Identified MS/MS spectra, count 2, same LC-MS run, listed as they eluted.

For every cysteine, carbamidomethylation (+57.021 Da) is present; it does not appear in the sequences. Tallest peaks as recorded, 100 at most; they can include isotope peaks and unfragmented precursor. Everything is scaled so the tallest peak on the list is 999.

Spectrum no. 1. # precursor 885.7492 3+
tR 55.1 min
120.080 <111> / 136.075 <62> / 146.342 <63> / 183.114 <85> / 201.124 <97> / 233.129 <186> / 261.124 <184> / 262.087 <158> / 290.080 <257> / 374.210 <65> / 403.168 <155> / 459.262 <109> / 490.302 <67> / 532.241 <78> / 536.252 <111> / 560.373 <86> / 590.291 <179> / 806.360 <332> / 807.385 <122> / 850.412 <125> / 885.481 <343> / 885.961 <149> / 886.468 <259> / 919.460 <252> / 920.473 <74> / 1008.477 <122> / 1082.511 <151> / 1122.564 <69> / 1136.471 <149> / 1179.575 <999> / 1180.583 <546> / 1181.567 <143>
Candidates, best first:
#1 CELSSSQQTDINLPYLTMDASGPK - 90%
Chemical formula: C111H179N29O42S2
What each peak is:
y11	1179.58
y11 isotope	1180.58
y8	806.36
b2	290.08
y9	919.46
internal PY-CO	233.13
internal PY	261.12
y11++	590.29
a2	262.09
b3	403.17
y10	1082.51
b10	1136.47
y5	459.26
internal LS	201.12
internal LS-H2O	183.11
internal LPY	374.21
imm Y	136.08

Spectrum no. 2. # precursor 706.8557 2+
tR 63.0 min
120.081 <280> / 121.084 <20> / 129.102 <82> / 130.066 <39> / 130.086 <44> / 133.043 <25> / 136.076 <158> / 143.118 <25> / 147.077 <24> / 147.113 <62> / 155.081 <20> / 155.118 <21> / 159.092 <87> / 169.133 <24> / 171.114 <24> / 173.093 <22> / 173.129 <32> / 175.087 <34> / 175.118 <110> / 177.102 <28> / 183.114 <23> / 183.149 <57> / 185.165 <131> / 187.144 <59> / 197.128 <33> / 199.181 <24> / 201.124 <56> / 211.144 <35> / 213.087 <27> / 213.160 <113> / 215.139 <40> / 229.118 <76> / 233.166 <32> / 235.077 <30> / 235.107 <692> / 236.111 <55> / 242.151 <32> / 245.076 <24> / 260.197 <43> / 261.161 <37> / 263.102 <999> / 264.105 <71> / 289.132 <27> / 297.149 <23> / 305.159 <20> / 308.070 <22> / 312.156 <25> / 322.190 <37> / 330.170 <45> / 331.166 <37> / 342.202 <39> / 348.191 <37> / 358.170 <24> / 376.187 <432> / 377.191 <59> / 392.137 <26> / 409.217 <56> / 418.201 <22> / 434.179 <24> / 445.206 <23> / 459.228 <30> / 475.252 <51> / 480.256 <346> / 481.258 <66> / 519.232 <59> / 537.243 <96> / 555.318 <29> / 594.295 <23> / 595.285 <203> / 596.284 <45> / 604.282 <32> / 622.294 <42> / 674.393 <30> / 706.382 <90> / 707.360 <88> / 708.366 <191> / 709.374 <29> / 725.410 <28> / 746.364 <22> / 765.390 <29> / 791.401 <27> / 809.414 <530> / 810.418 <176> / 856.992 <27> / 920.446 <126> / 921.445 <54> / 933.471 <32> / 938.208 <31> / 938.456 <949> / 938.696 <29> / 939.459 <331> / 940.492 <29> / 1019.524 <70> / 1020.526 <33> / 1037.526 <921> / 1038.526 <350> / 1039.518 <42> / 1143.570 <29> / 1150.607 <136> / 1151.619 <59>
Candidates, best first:
#1 DFIIESLDASFR - 90%
Chemical formula: C64H97N15O21
What each peak is:
b2	263.10
y9	1037.53
a2	235.11
b3	376.19
y9 isotope	1038.53
y4	480.26
imm F	120.08
y5	595.29
y10	1150.61
y1	175.12
internal LD	229.12
b2 isotope	264.11
y9-H2O	1019.52
y4 isotope	481.26
y10 isotope	1151.62
b3 isotope	377.19
y3	409.22
internal SL	201.12
a2 isotope	236.11
y5 isotope	596.28
internal FI	261.16
y2	322.19
a3	348.19
y9-H2O isotope	1020.53
internal FI-CO	233.17
internal SL-CO	173.13
b8	933.47
b3-H2O	358.17
internal SL-H2O	183.11
y2-NH3	305.16
imm F isotope	121.08

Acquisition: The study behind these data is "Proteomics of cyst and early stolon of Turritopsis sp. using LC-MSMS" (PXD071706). Experimental condition: organism: Turritopsis sp; material: cyst; treatment: mechanical injury. Enzyme used for proteolysis: trypsin. Fragmentation by HCD; spectra measured on LTQ Orbitrap.